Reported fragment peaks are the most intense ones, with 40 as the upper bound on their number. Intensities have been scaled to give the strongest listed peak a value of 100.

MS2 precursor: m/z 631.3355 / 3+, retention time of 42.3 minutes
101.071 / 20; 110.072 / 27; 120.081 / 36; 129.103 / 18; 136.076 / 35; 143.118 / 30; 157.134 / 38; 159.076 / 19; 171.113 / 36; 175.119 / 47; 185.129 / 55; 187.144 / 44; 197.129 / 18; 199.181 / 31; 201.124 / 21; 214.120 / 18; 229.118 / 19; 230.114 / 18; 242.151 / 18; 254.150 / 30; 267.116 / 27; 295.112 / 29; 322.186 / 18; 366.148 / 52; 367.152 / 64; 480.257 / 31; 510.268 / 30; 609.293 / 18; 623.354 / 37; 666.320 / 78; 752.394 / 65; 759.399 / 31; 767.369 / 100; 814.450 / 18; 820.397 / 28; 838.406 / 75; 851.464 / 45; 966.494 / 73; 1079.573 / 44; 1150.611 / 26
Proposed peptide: GTLTQLGAVNVATGEFTGR, probable
Chemical formula: C81H134N24O28
Monoisotopic mass: 1890.9799 Da
Precursor error: +2.5 ppm
Explained intensity: 34%
Bond coverage: 6 of 18
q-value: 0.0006
Precursor neutral mass: 1890.985 Da
Ion assignments: [(175.12, "y(1)"), (480.26, "y(4)"), (666.32, "y(6)"), (767.37, "y(7)"), (838.41, "y(8)"), (159.08, "b(2)"), (820.40, "y(8)-H2O"), (254.15, "b(3)-H2O"), (230.11, "int ATG"), (242.15, "int LGA"), (101.07, "imm Q"), (120.08, "imm F")]

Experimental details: Enzyme: trypsin. Which instrument? Q Exactive.